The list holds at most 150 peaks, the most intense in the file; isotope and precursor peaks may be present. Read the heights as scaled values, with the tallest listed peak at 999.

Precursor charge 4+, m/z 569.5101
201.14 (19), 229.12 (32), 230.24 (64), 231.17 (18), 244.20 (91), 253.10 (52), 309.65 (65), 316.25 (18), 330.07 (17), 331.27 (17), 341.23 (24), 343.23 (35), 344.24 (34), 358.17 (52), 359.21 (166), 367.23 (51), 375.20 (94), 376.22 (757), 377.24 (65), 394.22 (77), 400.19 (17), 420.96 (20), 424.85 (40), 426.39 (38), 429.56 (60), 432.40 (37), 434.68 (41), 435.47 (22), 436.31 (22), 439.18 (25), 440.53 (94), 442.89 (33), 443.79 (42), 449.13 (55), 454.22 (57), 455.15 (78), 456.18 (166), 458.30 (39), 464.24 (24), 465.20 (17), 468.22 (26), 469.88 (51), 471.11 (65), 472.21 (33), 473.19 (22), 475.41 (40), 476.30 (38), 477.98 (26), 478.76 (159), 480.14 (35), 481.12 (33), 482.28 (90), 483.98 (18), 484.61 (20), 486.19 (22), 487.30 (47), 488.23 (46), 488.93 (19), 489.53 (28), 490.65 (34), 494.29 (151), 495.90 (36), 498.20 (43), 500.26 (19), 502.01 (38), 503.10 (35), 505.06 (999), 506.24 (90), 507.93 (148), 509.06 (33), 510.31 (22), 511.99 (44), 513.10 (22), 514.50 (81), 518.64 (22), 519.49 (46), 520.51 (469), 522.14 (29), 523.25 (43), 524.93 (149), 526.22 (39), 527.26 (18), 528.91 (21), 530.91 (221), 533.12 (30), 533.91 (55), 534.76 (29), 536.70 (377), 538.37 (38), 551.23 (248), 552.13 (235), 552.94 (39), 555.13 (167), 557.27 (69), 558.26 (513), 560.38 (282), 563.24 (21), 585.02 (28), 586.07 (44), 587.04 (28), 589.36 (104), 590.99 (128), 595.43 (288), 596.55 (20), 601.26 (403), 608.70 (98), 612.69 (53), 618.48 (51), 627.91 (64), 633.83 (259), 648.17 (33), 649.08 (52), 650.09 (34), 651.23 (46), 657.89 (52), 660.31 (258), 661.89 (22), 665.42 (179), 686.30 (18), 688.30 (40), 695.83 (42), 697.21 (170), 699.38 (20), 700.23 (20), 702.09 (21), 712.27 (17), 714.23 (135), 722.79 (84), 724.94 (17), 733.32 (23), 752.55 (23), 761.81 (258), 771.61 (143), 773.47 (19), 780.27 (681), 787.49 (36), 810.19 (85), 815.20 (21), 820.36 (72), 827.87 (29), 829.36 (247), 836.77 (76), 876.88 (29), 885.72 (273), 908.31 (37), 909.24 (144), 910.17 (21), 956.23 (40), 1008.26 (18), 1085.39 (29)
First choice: (tmt)-ETES(ph)EAEDNLDDLEK(tmt)
How sure: 85%
Could also be: (tmt)-ET(ph)ESEAEDNLDDLEK(tmt) (confidence 10%)
PTMs: a TMT 6/10/11-plex tag on the N-terminus, phosphorylation on S4 and a TMT 6/10/11-plex tag on K15 | Chemical formula: C85[13C]8H150N19[15N]2O42P | Monoisotopic mass: 2274.0194 Da | Matched intensity: 32% | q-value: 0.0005 | Protein: Serine/arginine repetitive matrix protein 1 (SRRM1, Q8IYB3) | Protein's organism: Homo sapiens | Observed mass: 2274.011 Da | Residues whose order the peaks leave open: T2-E3, S4-A6, D8-L10
Peak assignments (top candidate):
376.22 y1
505.06 y2
618.48 y3
733.32 y4
660.31 y9++
359.21 b1
589.36 b3
1085.39 b7
714.23 b10++
829.36 b12++
885.72 b13++
494.29 b7-H3PO4++
608.70 b9-H3PO4++
665.42 b10-H3PO4++
722.79 b11-H3PO4++
780.27 b12-H3PO4++
377.24 y1 M+1
506.24 y2 M+1

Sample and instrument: Source organism: Homo sapiens. The sample was digested using trypsin. How were the spectra acquired? On Orbitrap Fusion Lumos, using CID. Fragment m/z values are accurate only to about 0.5.